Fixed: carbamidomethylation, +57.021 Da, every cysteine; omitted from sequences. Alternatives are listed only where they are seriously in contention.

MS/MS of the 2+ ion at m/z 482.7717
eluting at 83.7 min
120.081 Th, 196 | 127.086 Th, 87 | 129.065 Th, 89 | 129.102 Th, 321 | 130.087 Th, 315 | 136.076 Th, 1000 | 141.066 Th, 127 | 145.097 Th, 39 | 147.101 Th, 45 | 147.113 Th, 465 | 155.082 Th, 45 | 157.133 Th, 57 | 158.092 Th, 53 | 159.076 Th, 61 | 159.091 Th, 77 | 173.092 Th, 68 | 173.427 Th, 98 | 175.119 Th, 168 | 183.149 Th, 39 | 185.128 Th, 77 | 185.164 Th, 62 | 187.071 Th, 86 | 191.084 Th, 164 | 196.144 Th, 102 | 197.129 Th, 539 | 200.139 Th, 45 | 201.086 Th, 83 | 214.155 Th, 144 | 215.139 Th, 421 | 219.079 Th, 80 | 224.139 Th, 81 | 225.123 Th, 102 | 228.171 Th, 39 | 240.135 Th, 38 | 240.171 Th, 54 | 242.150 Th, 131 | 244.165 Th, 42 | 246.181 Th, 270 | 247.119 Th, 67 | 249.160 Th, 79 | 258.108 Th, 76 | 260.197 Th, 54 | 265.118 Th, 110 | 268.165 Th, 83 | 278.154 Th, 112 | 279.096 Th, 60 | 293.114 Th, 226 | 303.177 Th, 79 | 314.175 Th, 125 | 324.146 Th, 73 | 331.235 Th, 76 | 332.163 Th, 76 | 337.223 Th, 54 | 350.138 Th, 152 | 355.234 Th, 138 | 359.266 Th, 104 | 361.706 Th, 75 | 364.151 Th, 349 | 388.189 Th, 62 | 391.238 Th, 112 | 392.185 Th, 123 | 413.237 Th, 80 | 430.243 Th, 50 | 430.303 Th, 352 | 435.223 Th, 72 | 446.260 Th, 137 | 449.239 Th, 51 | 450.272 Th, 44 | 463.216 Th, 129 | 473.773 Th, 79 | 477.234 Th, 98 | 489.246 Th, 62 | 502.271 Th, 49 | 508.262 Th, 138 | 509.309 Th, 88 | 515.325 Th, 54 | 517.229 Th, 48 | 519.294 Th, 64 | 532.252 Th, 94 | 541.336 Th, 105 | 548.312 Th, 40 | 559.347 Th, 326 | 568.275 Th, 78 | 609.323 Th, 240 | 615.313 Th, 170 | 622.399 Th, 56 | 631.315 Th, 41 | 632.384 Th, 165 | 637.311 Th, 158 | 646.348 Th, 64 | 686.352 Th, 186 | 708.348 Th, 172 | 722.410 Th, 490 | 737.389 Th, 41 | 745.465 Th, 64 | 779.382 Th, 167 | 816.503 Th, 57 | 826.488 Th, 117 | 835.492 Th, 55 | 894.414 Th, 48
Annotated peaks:
ion	m/z
y1+	147.11
y2+	246.18
y3+	359.27
y4+	430.30
y5+	559.35
y6+	722.41
y6++	361.71
y7+	835.49
y1-H2O+	129.10
y1-NH3+	130.09
y2-H2O+	228.17
y5-H2O+	541.34
b2-H2O+	225.12
b3-H2O+	388.19
b4-H2O+	517.23
a2+	215.14
int YEA	364.15
int EALV	413.24
int LYEA	477.23
imm(Y)	136.08
Leading candidate: ELYEALVK, very high
Mods: none | Chemical formula: C45H73N9O14 | Theoretical neutral mass: 963.5277 Da | Share of listed intensity explained: 39% | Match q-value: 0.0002 | Order not shown by the fragments: none
Probably mixed in: M[Oxidation]AILQIMK, 2+, precursor 482.27. Ions: b2+ 219.08, y2+ 278.15, b3+ 332.16, y3+ 391.24, y4+ 519.29, y5+ 632.38, y6+ 745.47, y7+ 816.50

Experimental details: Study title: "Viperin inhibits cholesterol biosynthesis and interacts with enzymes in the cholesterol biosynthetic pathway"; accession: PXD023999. The biological source of the sample is Homo sapiens. Sample details: strain: HEK293T; material: cells; genotype: 3x-FLAG-viperin overexpression; treatment: anti-FLAG pull-down; extract: anti-FLAG immunoprecipitation. Digestion enzyme: trypsin. The mass spectrometer used was Orbitrap Fusion, with HCD as the fragmentation method.